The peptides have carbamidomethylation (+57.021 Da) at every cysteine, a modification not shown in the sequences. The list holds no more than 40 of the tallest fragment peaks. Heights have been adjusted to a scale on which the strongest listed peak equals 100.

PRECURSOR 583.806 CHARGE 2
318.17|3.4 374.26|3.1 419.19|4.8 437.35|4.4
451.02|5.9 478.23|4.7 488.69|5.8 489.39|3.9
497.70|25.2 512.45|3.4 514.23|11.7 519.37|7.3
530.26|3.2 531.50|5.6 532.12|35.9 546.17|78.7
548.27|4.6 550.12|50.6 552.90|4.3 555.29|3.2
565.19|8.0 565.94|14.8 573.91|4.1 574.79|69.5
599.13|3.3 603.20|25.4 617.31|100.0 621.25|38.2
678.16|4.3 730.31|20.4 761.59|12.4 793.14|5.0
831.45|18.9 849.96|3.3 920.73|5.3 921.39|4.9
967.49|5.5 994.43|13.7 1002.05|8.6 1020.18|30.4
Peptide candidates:
1) ATYTLAGDGAVK (99%)
Molecular formula: C51H83N13O18
Cleavages seen: 10 of 11
Protein match: Os08g0440100 protein (Os08g0440100, Q0J5F0)
Position in protein: 36-47
Identified fragments: 374.26 y4; 546.17 y6; 617.31 y7; 730.31 y8; 831.45 y9; 994.43 y10; 497.70 y10^2+; 548.27 y11^2+; 550.12 b5; 621.25 b6; 678.16 b7; 793.14 b8; 921.39 b10; 1020.18 b11; 599.13 y7-18; 318.17 b3-18; 419.19 b4-18; 532.12 b5-18; 603.20 b6-18; 574.79 prec-18^2+

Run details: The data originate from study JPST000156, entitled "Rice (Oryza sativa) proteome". The sample derives from Oryza sativa. Proteolysis was carried out with trypsin. The data come from LTQ Orbitrap. MS2 resolution: low (0.5 m/z tolerance).